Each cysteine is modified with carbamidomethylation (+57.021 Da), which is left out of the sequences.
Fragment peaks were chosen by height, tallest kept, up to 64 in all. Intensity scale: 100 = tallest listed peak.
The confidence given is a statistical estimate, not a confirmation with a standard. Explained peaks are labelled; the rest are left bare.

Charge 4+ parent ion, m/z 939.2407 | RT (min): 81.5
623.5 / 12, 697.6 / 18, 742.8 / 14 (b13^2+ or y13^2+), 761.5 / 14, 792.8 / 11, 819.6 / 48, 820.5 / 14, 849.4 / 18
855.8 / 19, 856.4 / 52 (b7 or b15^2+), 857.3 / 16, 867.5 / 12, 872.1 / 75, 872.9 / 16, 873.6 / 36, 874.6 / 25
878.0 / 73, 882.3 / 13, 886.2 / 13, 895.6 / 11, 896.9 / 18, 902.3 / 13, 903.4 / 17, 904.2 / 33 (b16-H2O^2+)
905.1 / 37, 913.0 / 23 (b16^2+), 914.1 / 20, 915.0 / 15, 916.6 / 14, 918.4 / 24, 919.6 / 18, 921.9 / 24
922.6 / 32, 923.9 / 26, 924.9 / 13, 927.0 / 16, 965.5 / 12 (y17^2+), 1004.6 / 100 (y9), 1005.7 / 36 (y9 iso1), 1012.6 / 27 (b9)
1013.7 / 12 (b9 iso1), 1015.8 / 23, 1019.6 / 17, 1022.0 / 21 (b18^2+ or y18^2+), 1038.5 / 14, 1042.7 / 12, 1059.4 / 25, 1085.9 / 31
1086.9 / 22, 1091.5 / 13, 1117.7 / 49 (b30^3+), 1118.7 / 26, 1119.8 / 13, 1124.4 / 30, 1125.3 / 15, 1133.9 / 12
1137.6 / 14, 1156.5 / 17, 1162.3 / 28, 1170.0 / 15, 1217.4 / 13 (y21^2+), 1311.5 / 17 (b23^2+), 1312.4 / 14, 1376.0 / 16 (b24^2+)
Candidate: FVHTSFHGVGHDYVQLAFQ(+0.98)VFGFKPPIPVPEQK, 0.50; or FVHTSFHGVGHDYVQLAFQVFGFKPPIPVPEQK picked at isotope +1, 0.20; or FVHTSFHGVGHDYVQLAFQVFGFKPPIPVPEQ(+0.98)K, 0.10; or FVHTSFHGVGHDYVQ(+0.98)LAFQVFGFKPPIPVPEQK, 0.05
Organism: Mus musculus

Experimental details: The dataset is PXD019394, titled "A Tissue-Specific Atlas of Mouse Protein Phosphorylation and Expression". The sample under study is from Mus musculus. Sample conditions: run type: fraction series; material: brain; extract: whole proteome, in-gel tryptic digest; fraction: 7. The peptides result from digestion with trypsin. Setup: LTQ Orbitrap, CID. Fragment tolerance: 0.5 m/z.